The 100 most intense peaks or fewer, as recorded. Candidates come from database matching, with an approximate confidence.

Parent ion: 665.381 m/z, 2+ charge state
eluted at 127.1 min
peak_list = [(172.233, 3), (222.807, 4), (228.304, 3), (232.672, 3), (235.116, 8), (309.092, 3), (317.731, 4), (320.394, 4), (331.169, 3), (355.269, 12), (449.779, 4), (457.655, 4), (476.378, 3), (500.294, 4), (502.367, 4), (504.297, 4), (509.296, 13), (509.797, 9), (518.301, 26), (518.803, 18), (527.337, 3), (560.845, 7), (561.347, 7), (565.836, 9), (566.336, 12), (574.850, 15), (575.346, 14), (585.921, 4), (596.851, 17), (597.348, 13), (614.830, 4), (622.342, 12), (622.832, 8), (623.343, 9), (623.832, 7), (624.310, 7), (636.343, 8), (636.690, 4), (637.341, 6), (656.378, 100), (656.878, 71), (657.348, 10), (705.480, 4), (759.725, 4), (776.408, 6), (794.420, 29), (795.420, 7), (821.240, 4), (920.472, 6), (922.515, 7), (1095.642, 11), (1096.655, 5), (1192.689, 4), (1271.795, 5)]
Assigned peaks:
1095.642	y9
1192.689	y10
596.851	y10++
235.116	b2
624.310	b5
794.420	b7
922.515	b8
518.301	b9++
574.850	b10++
776.408	b7-H2O
509.296	b9-H2O++
565.836	b10-H2O++
566.336	b10-NH3++
656.378	parent-H2O++
355.269	internal IKI
509.797	b9-H2O++ isotope
518.803	b9++ isotope
575.346	b10++ isotope
597.348	y10++ isotope
656.878	parent-H2O++ isotope
795.420	b7 isotope
1096.655	y9 isotope
Interpretation: HPEFIGIKIIY
How sure: secure, 99%
PTMs: none | Molecular formula: C66H100N14O15 | Bonds covered: 7 of 10 | Protein: Adenosine deaminase 2 (ADA2, Q9NZK5) | Position in protein: 280-290 | Protein's organism: Homo sapiens | Stretches of unproven order: E3-I5, G6-I7

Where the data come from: The biological material was derived from Homo sapiens. The sample: material: peripheral blood mononuclear cells; clinical group: acute myeloid leukemia; extract: HLA-bound peptides (immunoprecipitation). Peptides analyzed as is, no protease digest. The peptide ions were fragmented by CID.